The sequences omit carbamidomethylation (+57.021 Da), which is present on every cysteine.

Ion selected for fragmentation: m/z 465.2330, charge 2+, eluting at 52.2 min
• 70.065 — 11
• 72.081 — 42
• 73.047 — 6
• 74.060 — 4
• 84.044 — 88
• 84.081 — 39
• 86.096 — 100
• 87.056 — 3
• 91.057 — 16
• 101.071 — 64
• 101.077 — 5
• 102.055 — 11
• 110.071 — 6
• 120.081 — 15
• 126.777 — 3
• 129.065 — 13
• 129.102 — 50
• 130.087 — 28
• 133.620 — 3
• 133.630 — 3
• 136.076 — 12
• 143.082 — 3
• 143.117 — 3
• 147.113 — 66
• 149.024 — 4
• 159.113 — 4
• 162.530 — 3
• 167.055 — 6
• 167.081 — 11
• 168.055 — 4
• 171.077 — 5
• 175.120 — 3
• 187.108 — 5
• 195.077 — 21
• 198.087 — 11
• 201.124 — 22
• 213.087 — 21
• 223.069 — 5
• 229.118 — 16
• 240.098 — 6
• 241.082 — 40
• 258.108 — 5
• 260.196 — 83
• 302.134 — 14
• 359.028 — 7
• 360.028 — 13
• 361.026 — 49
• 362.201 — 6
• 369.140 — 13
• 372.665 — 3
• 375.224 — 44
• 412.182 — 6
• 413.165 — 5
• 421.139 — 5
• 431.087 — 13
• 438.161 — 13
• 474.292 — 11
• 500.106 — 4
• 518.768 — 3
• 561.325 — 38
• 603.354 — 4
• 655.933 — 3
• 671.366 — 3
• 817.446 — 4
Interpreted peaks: {"y1 +K": 147.113, "y2 +I": 260.196, "y3 +D": 375.224, "y4 +V": 474.292, "y5 +S": 561.325, "b2 +(pyro)-QE": 241.082, "b3 +Q": 369.140, "y1-18": 129.102, "y1-17": 130.087, "y6-18": 671.366, "b2-18": 223.069, "b4-18": 438.161, "a1": 84.044, "a2": 213.087, "internal-SV-28": 159.113, "internal-SV": 187.108, "internal-DI-28": 201.124, "internal-DI": 229.118, "internal-EQ-18": 240.098, "internal-EQ": 258.108, "internal-SVD": 302.134, "immonium V": 72.081, "immonium K-17": 84.081, "immonium L/I": 86.096, "immonium Q": 101.071, "immonium E": 102.055}
Peptide: (pyro)-QEQSVDIK 0.99
Modified residues: cyclisation to pyroglutamate on the N-terminus | Elemental formula: C39H64N10O16 | Matched intensity: 74% | Bonds covered: 6 of 7

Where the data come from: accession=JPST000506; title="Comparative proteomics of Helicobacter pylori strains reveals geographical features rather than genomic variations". Recorded for this sample: organism: Helicobacter pylori. Protease for the digest: trypsin.